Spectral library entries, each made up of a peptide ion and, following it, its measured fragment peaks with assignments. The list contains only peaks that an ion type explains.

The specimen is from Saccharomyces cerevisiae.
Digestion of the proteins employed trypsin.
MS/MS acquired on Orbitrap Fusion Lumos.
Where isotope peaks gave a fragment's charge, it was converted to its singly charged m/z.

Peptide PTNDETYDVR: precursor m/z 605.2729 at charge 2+
181.10;0.06(b2-H2O)  199.11;0.17(b2)  216.10;0.03(internal-TN)  230.08;0.03(internal-ND)
257.16;0.05(y2-NH3)  274.19;1.00(y2)  295.14;0.06(b3-H2O)  313.15;0.05(b3)
331.13;0.03(internal-TND)  359.12;0.03(internal-NDE)  372.19;0.01(y3-NH3)  380.15;0.02(internal-TYD)
389.22;0.05(y3)  428.18;0.12(b4)  460.17;0.02(internal-TNDE)  529.23;0.01(a5)
540.19;0.02(b5-NH3)  552.28;0.09(y4)  557.22;0.03(b5)  596.27;0.02(parent-H2O++)
596.76;0.03(parent-NH3++)  640.26;0.03(b6-H2O)  653.33;0.24(y5)  658.27;0.02(b6)
764.36;0.05(y6-H2O)  765.35;0.01(y6-NH3)  782.37;0.28(y6)  879.38;0.02(y7-H2O)
897.40;0.31(y7)  918.35;0.01(b8-H2O)  919.34;0.02(b8-NH3)  936.36;0.10(b8)
993.43;0.02(y8-H2O)  994.41;0.09(y8-NH3)  1011.44;0.82(y8)  1094.48;0.08(y9-H2O)
1095.46;0.09(y9-NH3)  1112.49;0.86(y9)  1209.54;0.17(parent)
Confidence: very high

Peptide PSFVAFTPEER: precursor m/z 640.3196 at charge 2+
185.09;0.16(b2)  207.11;0.03(internal-SF-CO)  219.15;0.06(internal-FV-CO)  227.10;0.01(internal-PE)
235.11;0.03(internal-SF)  247.14;0.03(internal-FV)  287.14;0.01(y2-NH3)  304.16;0.12(y2)
314.15;0.26(b3-H2O)  318.18;0.02(internal-FVA)  332.16;0.28(b3)  356.15;0.02(internal-PEE)
403.24;0.12(a4)  413.22;0.01(b4-H2O)  431.23;0.08(b4)  474.27;0.04(a5)
484.26;0.03(b5-H2O)  502.27;0.04(b5)  513.23;0.10(y4-NH3)  530.26;0.16(y4)
614.28;0.02(y5-NH3)  631.31;0.18(y5)  649.34;0.01(b6)  760.36;0.03(y6-H2O)
778.38;0.48(y6)  831.40;0.04(y7-H2O)  849.41;1.00(y7)  930.47;0.01(y8-H2O)
948.48;0.45(y8)  1077.54;0.01(y9-H2O)  1095.55;0.34(y9)  1164.57;0.04(y10-H2O)
1182.58;0.38(y10)  1279.64;0.02(parent)
Confidence: very high

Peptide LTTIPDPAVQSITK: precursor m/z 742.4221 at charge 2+
185.09;0.07(internal-PD-CO)  187.14;0.12(a2)  197.13;0.09(b2-H2O)  201.12;0.02(internal-SI)
213.09;0.06(internal-PD)  215.14;0.07(b2)  216.10;0.02(internal-QS)  268.17;0.03(internal-PAV)
298.18;0.44(b3-H2O)  316.19;0.07(b3)  381.18;0.03(internal-PDPA)  396.23;0.05(internal-PAVQ)
411.26;0.05(b4-H2O)  422.25;0.06(y8++)  448.28;0.03(y4)  480.25;0.03(internal-PDPAV)
483.26;0.02(internal-PAVQS)  528.29;0.11(y10++)  576.34;0.05(y5)  608.30;0.04(internal-PDPAVQ)
675.41;0.03(y6)  843.50;0.43(y8)  958.52;0.05(y9)  1037.57;0.03(y10-H2O)
1055.57;1.00(y10)  1168.66;0.04(y11)  1269.71;0.05(y12)
Confidence: very high

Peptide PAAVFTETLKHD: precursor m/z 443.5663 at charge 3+
187.14;0.07(internal-TL-CO)  197.13;0.08(internal-TL-H2O)  203.10;0.07(internal-TE-CO)  213.09;0.05(internal-TE-H2O)
215.14;0.03(internal-TL)  219.15;0.12(internal-VF-CO)  221.13;0.08(internal-FT-CO)  231.10;0.07(internal-TE)
231.11;0.04(internal-FT-H2O)  240.13;0.51(b3)  242.15;0.19(internal-AAV)  242.19;0.06(internal-LK)
247.14;0.04(internal-VF)  249.12;0.07(internal-FT)  253.09;0.09(y2-H2O)  271.10;1.00(y2)
311.21;0.26(a4)  314.13;0.04(internal-TET-H2O)  332.15;0.05(internal-TET)  339.20;0.55(b4)
399.20;0.19(y3)  413.21;0.03(y7-H2O++)  422.21;0.06(y7++)  458.28;0.16(a5)
480.29;0.03(internal-TLKH)  486.27;0.18(b5)  486.74;0.06(y8-H2O++)  512.28;0.20(y4)
545.29;0.07(y9++)  569.31;0.29(b6-H2O)  580.80;0.03(y10++)  595.32;0.04(y5-H2O)
613.33;0.47(y5)  616.32;0.06(y11++)  724.36;0.28(y6-H2O)  742.38;0.27(y6)
825.41;0.06(y7-H2O)  843.42;0.40(y7)  972.48;0.09(y8-H2O)  990.49;0.53(y8)
Confidence: very high